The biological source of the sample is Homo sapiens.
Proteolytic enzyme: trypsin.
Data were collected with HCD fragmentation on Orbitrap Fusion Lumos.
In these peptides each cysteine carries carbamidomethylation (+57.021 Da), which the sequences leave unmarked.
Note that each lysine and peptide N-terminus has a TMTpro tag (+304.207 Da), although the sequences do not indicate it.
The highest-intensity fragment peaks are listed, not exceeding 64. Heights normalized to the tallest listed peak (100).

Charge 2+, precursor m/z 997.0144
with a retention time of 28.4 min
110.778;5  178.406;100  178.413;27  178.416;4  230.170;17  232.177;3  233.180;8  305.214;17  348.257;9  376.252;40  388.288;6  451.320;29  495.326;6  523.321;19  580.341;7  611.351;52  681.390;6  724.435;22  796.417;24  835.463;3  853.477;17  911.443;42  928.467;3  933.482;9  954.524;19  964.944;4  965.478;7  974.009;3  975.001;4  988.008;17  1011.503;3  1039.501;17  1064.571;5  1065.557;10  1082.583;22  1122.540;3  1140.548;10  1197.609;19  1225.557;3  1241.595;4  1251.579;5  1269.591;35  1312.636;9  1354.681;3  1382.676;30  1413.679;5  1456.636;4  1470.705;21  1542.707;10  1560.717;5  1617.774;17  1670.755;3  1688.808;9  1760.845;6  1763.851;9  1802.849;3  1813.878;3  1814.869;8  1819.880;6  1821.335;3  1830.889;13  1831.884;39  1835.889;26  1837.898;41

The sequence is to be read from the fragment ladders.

The precursor at m/z 997.0144 with charge 2+ has a neutral mass of 1992.014 Da.

y ions, from the C-terminus, starting at water plus a proton (19.018):
y1 451.320: +432.302 = K(+304.21)
y2 611.351: +160.031 = C(+57.02)
y3 724.435: +113.084 = L/I
y4 853.477: +129.042 = E
y5 954.524: +101.047 = T
y6 1082.583: +128.059 = Q
y7 1197.609: +115.026 = D
y8 1312.636: +115.027 = D
y9 1413.679: +101.043 = T
y10 1470.705: +57.026 = G
y11 1617.774: +147.069 = F
From the end of the y ladder to the whole peptide (MH+): 375.25 = A with the terminal +304.21

b ions read from the N-terminal end; the starting point is a proton (1.007):
b1 376.252: +375.245 = A with the terminal +304.21
b2 523.321: +147.069 = F
b3 580.341: +57.020 = G
b4 681.390: +101.049 = T
b5 796.417: +115.027 = D
b6 911.443: +115.026 = D
b7 1039.501: +128.058 = Q
b8 1140.548: +101.047 = T
b9 1269.591: +129.043 = E
b10 1382.676: +113.085 = L/I
b11 1542.707: +160.031 = C(+57.02)
From the last b ion up to MH+ less water: 432.30 = K(+304.21)

Matched to AFGTDDQTEICK, 1992.012 Da calc. The ladders do not distinguish L from I.

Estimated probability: 99%
Peak annotations: y2 (611.351), b6 (911.443), b1 (376.252), b9 (1269.591), b10 (1382.676), y1 (451.320), b5 (796.417), y3 (724.435), y6 (1082.583), y10 (1470.705), b2 (523.321), y7 (1197.609), y5 (954.524), prec-H2O^2+ (988.008), b7 (1039.501), cleaved tag (305.214), y11 (1617.774), y4 (853.477), b11 (1542.707), y6-NH3 (1065.557), b8 (1140.548), y8 (1312.636), a1 (348.257), b3 (580.341), a2 (495.326), b4 (681.390), y6-H2O (1064.571), b9-H2O (1251.579), y9 (1413.679), a9 (1241.595), a7 (1011.503), b8-H2O (1122.540), a10 (1354.681), y4-H2O (835.463)